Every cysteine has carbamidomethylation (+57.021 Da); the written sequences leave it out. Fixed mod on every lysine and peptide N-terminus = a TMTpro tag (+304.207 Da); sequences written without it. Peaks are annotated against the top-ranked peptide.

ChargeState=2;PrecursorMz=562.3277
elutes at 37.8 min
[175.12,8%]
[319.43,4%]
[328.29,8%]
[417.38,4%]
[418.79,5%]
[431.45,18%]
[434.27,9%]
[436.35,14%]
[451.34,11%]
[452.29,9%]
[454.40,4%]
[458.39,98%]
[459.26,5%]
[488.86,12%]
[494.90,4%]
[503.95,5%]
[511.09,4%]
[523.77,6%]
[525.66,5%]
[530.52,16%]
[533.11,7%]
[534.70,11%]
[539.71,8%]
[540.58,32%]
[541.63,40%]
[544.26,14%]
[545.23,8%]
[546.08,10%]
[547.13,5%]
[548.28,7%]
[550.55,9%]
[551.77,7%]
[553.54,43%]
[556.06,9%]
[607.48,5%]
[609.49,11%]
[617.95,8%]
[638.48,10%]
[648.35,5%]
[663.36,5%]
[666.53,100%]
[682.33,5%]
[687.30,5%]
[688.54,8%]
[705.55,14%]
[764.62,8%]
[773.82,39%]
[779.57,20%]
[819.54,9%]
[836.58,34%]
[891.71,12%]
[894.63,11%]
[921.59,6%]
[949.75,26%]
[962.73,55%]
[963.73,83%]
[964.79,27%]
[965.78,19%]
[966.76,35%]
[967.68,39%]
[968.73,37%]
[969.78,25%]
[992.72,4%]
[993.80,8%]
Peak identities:
175.12: y1
328.29: y3-NH3
436.35: b1
458.39: y4
459.26: y4+i
553.54: precursor-H2O^2
638.48: a3
648.35: b3-H2O
666.53: b3
688.54: y6
779.57: b4
836.58: b5
949.75: b6
Proposed sequence: MTEIGIR [85%]
Modified residues: only the fixed ones | Chemical formula: C42[13C]7H87N11[15N]2O14S | Error: +1.5 ppm | Cleavages seen: 5 of 6 | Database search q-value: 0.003 | Protein match: Nuclear GTPase SLIP-GC (NUGGC, Q68CJ6) | Position in protein: 614-620 | Protein's organism: Homo sapiens | Neutral mass: 1122.641 Da

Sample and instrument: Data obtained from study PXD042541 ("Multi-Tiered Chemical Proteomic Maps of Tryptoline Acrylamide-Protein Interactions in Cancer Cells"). Taxon: Homo sapiens. The sample: strain: Ramos; material: cells. Digestion was done with trypsin. The peptide ions were fragmented by CID. Fragment tolerance: 0.5 m/z.